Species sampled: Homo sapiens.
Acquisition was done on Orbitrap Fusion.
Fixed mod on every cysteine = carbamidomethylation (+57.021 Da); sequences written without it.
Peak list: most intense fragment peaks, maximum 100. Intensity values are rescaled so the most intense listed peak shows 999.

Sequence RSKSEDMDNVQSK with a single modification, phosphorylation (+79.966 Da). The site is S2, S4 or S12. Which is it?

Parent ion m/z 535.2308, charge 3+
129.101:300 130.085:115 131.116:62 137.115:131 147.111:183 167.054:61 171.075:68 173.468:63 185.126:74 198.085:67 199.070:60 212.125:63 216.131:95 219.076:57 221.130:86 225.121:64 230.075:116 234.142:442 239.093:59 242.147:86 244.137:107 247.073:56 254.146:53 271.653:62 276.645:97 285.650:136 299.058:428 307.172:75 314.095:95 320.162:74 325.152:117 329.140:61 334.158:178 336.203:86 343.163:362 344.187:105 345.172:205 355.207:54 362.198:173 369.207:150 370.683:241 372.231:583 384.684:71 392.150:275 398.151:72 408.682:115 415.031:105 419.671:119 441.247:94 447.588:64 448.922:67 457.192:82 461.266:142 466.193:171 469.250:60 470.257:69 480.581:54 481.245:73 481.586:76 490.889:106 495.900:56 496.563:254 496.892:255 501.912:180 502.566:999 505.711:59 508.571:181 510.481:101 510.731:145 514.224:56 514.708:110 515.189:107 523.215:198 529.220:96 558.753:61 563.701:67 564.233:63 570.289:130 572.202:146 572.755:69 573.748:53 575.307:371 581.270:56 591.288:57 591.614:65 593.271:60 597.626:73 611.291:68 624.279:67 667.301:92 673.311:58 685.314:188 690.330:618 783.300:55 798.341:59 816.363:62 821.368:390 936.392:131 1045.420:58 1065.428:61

Looking at b(2)+ at 244.137 and b(3)+ at 372.231, the match is with S4, not with S2. The fragment evidence, y(2)+ at 234.142, y(6)+ at 690.330 and y(7)+ at 821.368, agrees with S4 but not with S12. Localized to S4: RSKS[+79.9663]EDMDNVQSK.

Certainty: strong
Interpreted peaks: 129.101 y(1)-H2O+, 130.085 y(1)-NH3+, 147.111 y(1)+, 216.131 y(2)-H2O+, 219.076 internal DM-CO, 221.130 b(4)-H3PO4++, 230.075 internal DN, 234.142 y(2)+, 244.137 b(2)+, 247.073 internal DM, 285.650 b(5)-H3PO4++, 329.140 internal DNV, 343.163 b(6)-H3PO4++, 344.187 y(3)-H2O+, 345.172 y(3)-NH3+, 355.207 b(3)-NH3+, 362.198 y(3)+, 372.231 b(3)+, 392.150 b(6)++, 408.682 b(7)-H3PO4++, 441.247 b(4)-H3PO4+, 457.192 internal DNVQ, 461.266 y(4)+, 466.193 b(8)-H3PO4++, 502.566 p-H3PO4+++, 515.189 b(8)++, 523.215 b(9)-H3PO4++, 529.220 p-H2O+++, 570.289 b(5)-H3PO4+, 572.202 b(9)++, 572.755 b(10)-H3PO4++, 575.307 y(5)+, 673.311 y(6)-NH3+, 685.314 b(6)-H3PO4+, 690.330 y(6)+, 783.300 b(6)+, 816.363 b(7)-H3PO4+, 821.368 y(7)+, 936.392 y(8)+, 1045.420 b(9)-H3PO4+, 1065.428 y(9)+